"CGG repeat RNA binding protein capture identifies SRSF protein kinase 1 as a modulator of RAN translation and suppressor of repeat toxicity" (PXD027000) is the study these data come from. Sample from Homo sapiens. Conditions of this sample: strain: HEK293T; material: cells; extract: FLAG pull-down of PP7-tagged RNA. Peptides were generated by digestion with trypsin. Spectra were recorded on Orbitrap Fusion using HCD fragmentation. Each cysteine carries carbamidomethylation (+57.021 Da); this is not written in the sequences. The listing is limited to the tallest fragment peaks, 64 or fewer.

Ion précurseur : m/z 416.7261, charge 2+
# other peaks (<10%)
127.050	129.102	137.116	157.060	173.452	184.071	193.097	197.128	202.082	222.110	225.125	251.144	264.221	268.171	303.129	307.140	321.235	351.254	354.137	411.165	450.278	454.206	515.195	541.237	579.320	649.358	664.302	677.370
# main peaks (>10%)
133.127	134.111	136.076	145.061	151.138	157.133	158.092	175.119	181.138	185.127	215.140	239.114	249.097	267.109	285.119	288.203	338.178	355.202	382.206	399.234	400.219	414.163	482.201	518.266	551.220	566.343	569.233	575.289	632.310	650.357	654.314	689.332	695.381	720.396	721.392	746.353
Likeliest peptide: HESGASIK(+4.03)
Confidence: 99%
Modifications: a SILAC label on K8
Chemical formula: C34H53[2H]4N11O13
Theoretical neutral mass: 831.4388 Da
Mass error: -1.4 ppm
Explained intensity: 30%
Cleavages seen: 7 of 7
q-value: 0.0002
From protein: Heterogeneous nuclear ribonucleoprotein K (HNRNPK, P61978)
Residues: 415-422
Measured neutral mass: 831.438 Da
Explained peaks:
m/z 133.127: y1-H2O+
m/z 134.111: y1-NH3+
m/z 151.138: y1+
m/z 239.114: a2+
m/z 249.097: b2-H2O+
m/z 264.221: y2+
m/z 267.109: b2+
m/z 285.119: b6++
m/z 303.129: int(SGAS)
m/z 351.254: y3+
m/z 354.137: b3+
m/z 411.165: b4+
m/z 454.206: a5+
m/z 482.201: b5+
m/z 541.237: a6+
m/z 551.220: b6-H2O+
m/z 566.343: y6+
m/z 569.233: b6+
m/z 664.302: b7-H2O+
m/z 677.370: y7-H2O+
m/z 695.381: y7+